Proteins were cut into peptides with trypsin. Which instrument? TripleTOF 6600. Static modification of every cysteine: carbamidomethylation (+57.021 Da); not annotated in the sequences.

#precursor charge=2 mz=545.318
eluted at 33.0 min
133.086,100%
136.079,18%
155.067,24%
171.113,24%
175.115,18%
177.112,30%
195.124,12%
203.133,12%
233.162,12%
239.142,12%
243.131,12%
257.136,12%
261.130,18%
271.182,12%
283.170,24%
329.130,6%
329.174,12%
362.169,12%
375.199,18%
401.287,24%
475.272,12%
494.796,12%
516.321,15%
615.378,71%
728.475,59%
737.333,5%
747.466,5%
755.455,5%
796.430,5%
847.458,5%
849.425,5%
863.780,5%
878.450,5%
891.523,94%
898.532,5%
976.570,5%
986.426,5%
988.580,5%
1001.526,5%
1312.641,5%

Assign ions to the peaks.
y3 +IIR = 401.287 | y4 +D = 516.321 | y5 +V = 615.378 | y6 +L = 728.475 | y7 +Y = 891.523 | y8 +P = 988.580 | y8^2 = 494.796 | b3 +TPY = 362.169 | y2-NH3 = 271.182 | a2 = 171.113 | imm Y = 136.079

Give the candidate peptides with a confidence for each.
TPYLVDIIR 0.99

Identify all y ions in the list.
y3, y4, y5, y6, y7 and y8.

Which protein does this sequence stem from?
Protein trichome birefringence-like 38 (LOC101498973, A0A1S2X9W1), residues 169 to 177.

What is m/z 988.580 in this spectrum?
Ion y8 is the peak at m/z 988.580: the last 8 residues (PYLVDIIR), charge 1+.